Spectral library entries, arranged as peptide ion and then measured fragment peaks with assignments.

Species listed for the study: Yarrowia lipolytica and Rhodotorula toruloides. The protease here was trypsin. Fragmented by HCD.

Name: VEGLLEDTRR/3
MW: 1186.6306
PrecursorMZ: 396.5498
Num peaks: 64
110.070 3
115.049 4
115.086 3
120.080 15
129.101 3
132.080 5
136.074 3
143.117 6
154.097 6
158.091 4 y1-NH3+
159.090 3
167.081 7
175.118 30 y1+
178.313 4
182.091 9
184.107 3
187.069 3 internal-EG
187.086 5
196.143 5
197.128 5
201.122 22 a2+
212.102 11
216.636 12 y3++
219.148 5
222.631 3
229.117 9 b2+
233.164 10
246.122 14
257.141 3
261.159 4
272.170 9
274.116 4
281.160 9
288.202 8
304.160 5
338.671 4 y5++
387.217 10
387.692 10
403.228 8
407.157 3
415.239 3 y3-NH3+
432.266 4 y3+
444.255 7
451.265 13
451.754 6 y7++
473.180 17
480.266 100 y8++
518.239 17
530.268 7 y4-NH3+
531.287 22
535.782 21 y9-H2O++
544.787 64 y9++
546.266 3
550.298 11
562.300 3
580.308 23
659.309 12 y5-NH3+
660.295 3
676.338 5 y5+
677.324 16
678.355 8
687.315 3
694.350 76
772.395 6 y6-NH3+
Match confidence: 99%

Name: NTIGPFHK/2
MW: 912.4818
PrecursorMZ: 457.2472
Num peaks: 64
110.070 7 imm(H)
126.054 4
129.065 4
129.101 4 y1-H2O+
130.085 3 y1-NH3+
136.075 3
143.080 13
147.112 8 y1+
156.076 3
170.091 4
171.075 15
175.117 2
178.317 2
187.143 11 internal-TI-CO
188.102 39 a2+
197.127 5 internal-TI-H2O
198.086 16 b2-H2O+
199.070 3 b2-NH3+
215.138 5 internal-TI
216.097 39 b2+
262.154 3
266.159 8 y2-H2O+
283.175 7
284.168 18 y2+
293.160 5 y5++
294.144 2
311.170 15 b3-H2O+
329.181 5 b3+
349.701 6 y6++
362.691 2
382.182 2
383.204 5
386.202 2 b4+
391.222 4 y7-H2O++
396.211 6
400.225 8 y7++
405.217 8
411.214 6
417.219 3
419.215 3
425.731 3
431.233 4
439.209 11 internal-GPFH
439.730 6
448.242 20 parent-H2O++
448.734 16 parent-NH3++
476.244 3
510.285 2 y4-H2O+
524.298 3
528.292 17 y4+
552.292 8
567.303 10
570.300 2
585.313 100 y5+
595.298 5
598.318 5
599.321 8
680.385 5
698.397 75 y6+
765.391 3
767.385 3 b7+
791.419 3
799.444 8 y7+
809.428 7
Match confidence: 99%

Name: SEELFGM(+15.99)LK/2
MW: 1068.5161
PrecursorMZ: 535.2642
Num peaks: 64
110.071 7
120.080 74 imm(F)
126.055 6
129.102 6 y1-H2O+
136.075 4
147.112 8 y1+
154.050 5
171.077 6
178.313 5
183.149 6
187.144 14
189.087 39 a2+
199.108 10
215.139 5
217.082 50 b2+
217.133 8
227.103 12
233.165 6
245.128 6
303.203 9
309.120 15
324.155 5
346.125 32 b3+
362.193 13
375.529 26
375.864 38
376.198 12
394.209 9
422.204 16
440.203 9
440.263 5
459.211 8 b4+
464.254 29 y4+
476.243 5
490.242 6
514.264 33
514.766 38
527.244 22
537.315 18
547.325 11 y5-CH4SO+
553.784 5
562.791 69
563.292 100
581.269 7
595.285 6
611.322 48 y5+
638.360 5
652.303 13
660.407 7 y6-CH4SO+
680.342 5
723.377 6
724.404 35 y6+
734.357 5
751.373 37
789.449 14 y7-CH4SO+
797.391 5
801.425 18
835.430 5
853.448 51 y7+
864.456 33
930.466 10
1011.523 9
1027.518 23
1028.522 27
Match confidence: 99%

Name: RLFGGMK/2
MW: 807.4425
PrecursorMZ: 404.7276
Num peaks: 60
112.086 1 imm(R-NH3)
115.086 1
120.080 2 imm(F)
129.101 51 y1-H2O+
130.085 51 y1-NH3+
130.097 1
136.075 1
140.081 1
147.112 52 y1+
147.126 2
151.049 1
157.108 3
175.118 3
178.318 3
183.148 3
194.092 2
211.142 1
212.247 1
225.170 3
237.643 1 b4++
253.165 3 b2-NH3+
262.118 1 internal-FGG
270.191 3 b2+
278.152 9 y2+
317.160 1
317.678 1
335.176 3 y3+
363.698 1
371.721 3
375.202 5 internal-LFGG
386.716 2
389.265 2 a3+
392.195 6 y4+
395.721 9 parent-H2O++
396.214 13 parent-NH3++
417.259 4 b3+
474.281 12 b4+
486.277 3
503.308 15 a5+
514.276 7 b5-NH3+
531.208 2
531.302 86 b5+
531.395 2
539.263 7 y5+
549.314 2
569.315 2
574.346 3
586.347 3
617.320 9
632.351 2
634.347 100 a6+
644.335 1 b6-H2O+
645.314 3 b6-NH3+
652.348 4 y6+
662.214 2
662.342 66 b6+
663.336 2
679.369 12
680.353 13
749.396 3
Match confidence: 99%